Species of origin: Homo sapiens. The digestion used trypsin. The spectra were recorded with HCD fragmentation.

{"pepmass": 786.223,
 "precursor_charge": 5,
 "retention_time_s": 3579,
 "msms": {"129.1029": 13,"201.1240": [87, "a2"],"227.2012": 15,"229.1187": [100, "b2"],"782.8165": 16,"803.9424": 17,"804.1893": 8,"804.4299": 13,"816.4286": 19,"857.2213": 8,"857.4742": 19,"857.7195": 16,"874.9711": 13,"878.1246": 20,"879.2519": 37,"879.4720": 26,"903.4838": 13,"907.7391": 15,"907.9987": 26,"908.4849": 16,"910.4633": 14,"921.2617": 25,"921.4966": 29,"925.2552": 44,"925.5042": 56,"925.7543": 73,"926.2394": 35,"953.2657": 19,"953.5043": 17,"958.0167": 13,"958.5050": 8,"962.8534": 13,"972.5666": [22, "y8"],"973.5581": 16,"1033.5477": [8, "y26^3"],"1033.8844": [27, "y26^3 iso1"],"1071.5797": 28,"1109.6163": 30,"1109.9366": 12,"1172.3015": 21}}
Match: VEANSTLLNVHIVFEGEKEFDQNVKLWGVIDVKR via the M+1 peak
Confidence in the match: 55%
Precursor neutral mass: 3926.079 Da (M+1 peak)